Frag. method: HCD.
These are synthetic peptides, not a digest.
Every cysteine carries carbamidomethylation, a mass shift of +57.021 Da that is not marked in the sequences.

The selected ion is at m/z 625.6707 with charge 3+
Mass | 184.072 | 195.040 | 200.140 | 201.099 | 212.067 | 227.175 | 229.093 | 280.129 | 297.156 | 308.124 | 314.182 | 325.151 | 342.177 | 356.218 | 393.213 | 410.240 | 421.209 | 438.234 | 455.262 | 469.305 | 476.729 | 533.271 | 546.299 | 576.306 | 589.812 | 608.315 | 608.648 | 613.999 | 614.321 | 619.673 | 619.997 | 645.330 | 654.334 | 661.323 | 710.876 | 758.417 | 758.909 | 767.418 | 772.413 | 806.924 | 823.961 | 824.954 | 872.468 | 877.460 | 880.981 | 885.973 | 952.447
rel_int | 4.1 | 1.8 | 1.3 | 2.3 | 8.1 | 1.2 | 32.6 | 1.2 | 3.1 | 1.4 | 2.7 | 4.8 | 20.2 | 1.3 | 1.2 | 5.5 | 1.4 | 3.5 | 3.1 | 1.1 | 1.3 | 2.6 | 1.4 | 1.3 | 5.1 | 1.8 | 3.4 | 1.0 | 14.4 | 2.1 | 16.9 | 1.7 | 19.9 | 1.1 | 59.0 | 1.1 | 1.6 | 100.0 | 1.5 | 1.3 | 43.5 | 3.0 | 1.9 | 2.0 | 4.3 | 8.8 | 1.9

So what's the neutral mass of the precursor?
The neutral mass is 1873.990 Da, from (m/z − 1.00728) × 3.

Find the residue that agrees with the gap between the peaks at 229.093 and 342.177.
The spacing of 113.084 matches leucine or isoleucine (L/I), whose residue mass is 113.084.

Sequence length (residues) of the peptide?
Length: 15 residues.

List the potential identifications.
NNILLELIQYDNREK, 0.99

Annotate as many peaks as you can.
201.099 = a2, 212.067 = b2-17, 227.175 = IL internal, 229.093 = b2, 314.182 = a3, 325.151 = b3-17, 342.177 = b3, 356.218 = LLE internal, 438.234 = b4-17, 455.262 = b4, 469.305 = ILLE internal, 476.729 = y7^2+, 533.271 = y8^2+, 546.299 = y4, 589.812 = y9^2+, 619.673 = p-18^3+, 619.997 = p-17^3+, 645.330 = y10-18^2+, 654.334 = y10^2+, 661.323 = y5, 710.876 = y11^2+, 758.417 = y12-18^2+, 758.909 = y12-17^2+, 767.418 = y12^2+, 823.961 = y13^2+, 872.468 = y14-17^2+, 880.981 = y14^2+, 952.447 = y7

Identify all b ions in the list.
b2, b3 and b4.

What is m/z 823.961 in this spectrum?
Ion: y13^2+. m/z: 823.961. Corresponds to the last 13 residues (ILLELIQYDNREK), charge 2+.